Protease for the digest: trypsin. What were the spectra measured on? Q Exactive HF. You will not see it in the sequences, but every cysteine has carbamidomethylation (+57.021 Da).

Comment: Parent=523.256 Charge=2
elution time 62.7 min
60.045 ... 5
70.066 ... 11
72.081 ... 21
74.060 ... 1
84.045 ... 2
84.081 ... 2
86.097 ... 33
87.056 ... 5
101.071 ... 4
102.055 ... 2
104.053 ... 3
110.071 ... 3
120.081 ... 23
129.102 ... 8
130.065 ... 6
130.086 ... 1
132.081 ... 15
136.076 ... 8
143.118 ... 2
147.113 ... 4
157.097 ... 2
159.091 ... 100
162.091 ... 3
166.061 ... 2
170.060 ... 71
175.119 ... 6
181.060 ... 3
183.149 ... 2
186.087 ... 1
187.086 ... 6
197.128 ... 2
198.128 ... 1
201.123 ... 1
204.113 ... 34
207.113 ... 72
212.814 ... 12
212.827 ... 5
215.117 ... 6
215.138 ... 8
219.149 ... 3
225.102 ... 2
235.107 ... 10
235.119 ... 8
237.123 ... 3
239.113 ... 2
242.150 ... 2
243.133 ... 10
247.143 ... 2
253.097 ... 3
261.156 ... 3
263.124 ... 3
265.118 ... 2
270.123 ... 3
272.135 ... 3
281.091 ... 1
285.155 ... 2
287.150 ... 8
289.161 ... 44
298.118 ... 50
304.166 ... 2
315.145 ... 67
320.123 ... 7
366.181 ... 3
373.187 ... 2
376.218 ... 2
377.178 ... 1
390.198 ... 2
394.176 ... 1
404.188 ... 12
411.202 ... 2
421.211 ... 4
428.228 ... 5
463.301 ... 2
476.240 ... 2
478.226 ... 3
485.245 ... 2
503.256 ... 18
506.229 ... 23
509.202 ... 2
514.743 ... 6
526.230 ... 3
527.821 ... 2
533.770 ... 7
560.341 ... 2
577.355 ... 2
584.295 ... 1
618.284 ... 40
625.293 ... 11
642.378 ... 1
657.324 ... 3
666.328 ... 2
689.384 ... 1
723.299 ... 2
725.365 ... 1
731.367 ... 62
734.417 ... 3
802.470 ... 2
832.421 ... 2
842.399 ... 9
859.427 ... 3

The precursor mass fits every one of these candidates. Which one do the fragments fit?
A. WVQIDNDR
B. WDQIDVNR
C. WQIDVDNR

C - WQIDVDNR. In terms of matched b and y ions, the counts are 3 for A, 4 for B and 9 for C.

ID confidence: 99%
Marked peaks: imm V = 72.081 | imm Q-NH3 = 84.045 | imm L/I = 86.097 | imm N = 87.056 | imm Q = 101.071 | imm W = 159.091 | y1 = 175.119 | internal QI = 242.150 | y2-NH3 = 272.135 | a2 = 287.150 | y2 = 289.161 | b2-NH3 = 298.118 | b2 = 315.145 | y3 = 404.188 | b3-NH3 = 411.202 | y7-H2O^2 = 421.211 | b3 = 428.228 | y4-H2O = 485.245 | y4 = 503.256 | prec-NH3^2 = 514.743 | b4-NH3 = 526.230 | y5 = 618.284 | b5-NH3 = 625.293 | y6 = 731.367 | y7-NH3 = 842.399 | y7 = 859.427